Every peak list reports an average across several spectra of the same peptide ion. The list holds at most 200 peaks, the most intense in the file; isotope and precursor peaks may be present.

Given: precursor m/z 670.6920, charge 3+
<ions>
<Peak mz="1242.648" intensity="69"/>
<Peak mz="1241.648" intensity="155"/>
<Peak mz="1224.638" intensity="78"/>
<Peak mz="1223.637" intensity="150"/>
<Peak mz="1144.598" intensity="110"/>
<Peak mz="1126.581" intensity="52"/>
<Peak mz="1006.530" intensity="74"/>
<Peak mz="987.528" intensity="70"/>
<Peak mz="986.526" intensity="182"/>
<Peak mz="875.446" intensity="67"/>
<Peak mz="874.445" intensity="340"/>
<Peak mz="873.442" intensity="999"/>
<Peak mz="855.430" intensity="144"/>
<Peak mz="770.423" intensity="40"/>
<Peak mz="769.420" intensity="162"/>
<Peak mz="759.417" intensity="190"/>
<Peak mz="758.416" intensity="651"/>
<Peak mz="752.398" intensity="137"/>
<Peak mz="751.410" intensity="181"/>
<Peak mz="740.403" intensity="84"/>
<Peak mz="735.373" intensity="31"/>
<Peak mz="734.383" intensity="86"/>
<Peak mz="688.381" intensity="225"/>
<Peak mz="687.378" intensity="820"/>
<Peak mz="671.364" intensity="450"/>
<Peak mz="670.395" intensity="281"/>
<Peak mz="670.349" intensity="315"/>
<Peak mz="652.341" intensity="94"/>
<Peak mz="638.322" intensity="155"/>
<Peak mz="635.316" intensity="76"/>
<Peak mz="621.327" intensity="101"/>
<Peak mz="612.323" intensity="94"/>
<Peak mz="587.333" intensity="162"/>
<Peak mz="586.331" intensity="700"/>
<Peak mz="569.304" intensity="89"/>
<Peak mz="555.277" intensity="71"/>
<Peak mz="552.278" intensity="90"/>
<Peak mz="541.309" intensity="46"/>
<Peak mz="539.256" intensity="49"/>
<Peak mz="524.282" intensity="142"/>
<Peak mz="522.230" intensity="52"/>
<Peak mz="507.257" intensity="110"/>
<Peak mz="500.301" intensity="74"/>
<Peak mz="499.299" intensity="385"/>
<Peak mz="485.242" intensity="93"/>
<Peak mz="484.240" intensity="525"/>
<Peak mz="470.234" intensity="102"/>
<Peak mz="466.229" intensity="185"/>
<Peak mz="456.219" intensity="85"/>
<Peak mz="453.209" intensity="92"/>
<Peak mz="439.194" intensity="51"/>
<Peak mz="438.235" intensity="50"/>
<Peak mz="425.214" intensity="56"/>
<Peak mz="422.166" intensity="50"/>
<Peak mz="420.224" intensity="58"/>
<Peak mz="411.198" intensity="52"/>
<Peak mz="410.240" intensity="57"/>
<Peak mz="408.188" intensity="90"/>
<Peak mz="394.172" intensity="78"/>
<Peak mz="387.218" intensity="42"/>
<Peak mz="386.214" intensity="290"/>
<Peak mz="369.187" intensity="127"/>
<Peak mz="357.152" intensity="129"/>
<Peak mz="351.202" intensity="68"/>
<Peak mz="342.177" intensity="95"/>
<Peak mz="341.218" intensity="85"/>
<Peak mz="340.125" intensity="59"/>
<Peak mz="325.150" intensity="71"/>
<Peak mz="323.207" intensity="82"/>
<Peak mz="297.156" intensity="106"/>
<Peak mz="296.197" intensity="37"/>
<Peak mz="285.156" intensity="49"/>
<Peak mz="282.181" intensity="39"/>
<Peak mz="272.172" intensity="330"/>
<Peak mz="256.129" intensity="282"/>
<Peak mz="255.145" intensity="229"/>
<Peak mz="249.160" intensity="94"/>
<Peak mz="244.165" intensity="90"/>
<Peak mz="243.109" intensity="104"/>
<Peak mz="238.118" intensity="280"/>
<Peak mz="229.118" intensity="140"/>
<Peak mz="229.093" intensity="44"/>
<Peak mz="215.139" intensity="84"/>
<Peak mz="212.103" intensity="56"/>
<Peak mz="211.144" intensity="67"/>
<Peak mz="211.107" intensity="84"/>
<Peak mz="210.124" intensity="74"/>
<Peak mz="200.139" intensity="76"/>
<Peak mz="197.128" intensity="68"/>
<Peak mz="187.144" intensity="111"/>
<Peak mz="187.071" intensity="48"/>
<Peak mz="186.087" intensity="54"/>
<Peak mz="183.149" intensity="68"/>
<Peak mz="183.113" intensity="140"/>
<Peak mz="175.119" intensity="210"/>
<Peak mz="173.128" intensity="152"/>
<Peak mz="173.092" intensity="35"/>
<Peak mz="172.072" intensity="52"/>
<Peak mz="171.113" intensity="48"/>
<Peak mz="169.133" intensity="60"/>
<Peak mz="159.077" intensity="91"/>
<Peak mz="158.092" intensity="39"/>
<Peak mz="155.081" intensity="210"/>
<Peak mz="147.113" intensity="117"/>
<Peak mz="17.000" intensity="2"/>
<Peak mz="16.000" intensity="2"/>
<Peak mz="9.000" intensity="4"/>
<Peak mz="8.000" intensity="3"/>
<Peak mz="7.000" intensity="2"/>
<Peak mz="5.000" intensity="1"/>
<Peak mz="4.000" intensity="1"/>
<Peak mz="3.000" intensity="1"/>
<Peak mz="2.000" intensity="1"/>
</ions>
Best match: LNGGQVSLPGTLDATSINPR (very strong)
Calculated mass: 2009.0542 Da; Share of listed intensity explained: 76%; Cleavages seen: 15 of 19; Source protein: Protein AsmA (asmA, P28249); Species: Escherichia coli
Annotation: 175.119 (y1), 272.172 (y2), 386.214 (y3), 499.299 (y4), 586.331 (y5), 687.378 (y6), 758.416 (y7), 873.442 (y8), 986.526 (y9), 1144.598 (y11), 1241.648 (y12), 621.327 (y12^2), 285.156 (b3), 342.177 (b4), 470.234 (b5), 569.304 (b6), 769.420 (b8), 158.092 (y1-NH3), 255.145 (y2-NH3), 369.187 (y3-NH3), 740.403 (y7-H2O), 855.430 (y8-H2O), 1126.581 (y11-H2O), 1223.637 (y12-H2O), 612.323 (y12-H2O^2), 210.124 (b2-H2O), 211.107 (b2-NH3), 325.150 (b4-NH3), 453.209 (b5-NH3), 552.278 (b6-NH3), 638.322 (b7-H2O), 751.410 (b8-H2O), 752.398 (b8-NH3), 1006.530 (b11-H2O), 200.139 (a2), 541.309 (a6), 155.081 (internal PG), 159.077 (internal GT), 172.072 (internal NG), 173.092 (internal AT), 183.149 (internal LP-CO), 186.087 (internal GQ), 187.071 (internal DA), 187.144 (internal TL-CO), 197.128 (internal TL-H2O), 211.144 (internal LP), 212.103 (internal NP), 215.139 (internal TL), 229.093 (internal NGG), 229.118 (internal LD), 238.118 (internal PGT-H2O), 243.109 (internal GGQ), 256.129 (internal PGT), 357.152 (internal NGGQ), 484.240 (internal PGTLD), 555.277 (internal PGTLDA), 387.218 (y3 13C), 485.242 (internal PGTLD 13C), 500.301 (y4 13C), 587.333 (y5 13C), 688.381 (y6 13C), 759.417 (y7 13C), 770.423 (b8 13C), 874.445 (y8 13C), 875.446 (y8 13C2), 987.528 (y9 13C), 1224.638 (y12-H2O 13C), 1242.648 (y12 13C)

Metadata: The biological material was derived from Escherichia coli. The peptide ions were fragmented by HCD.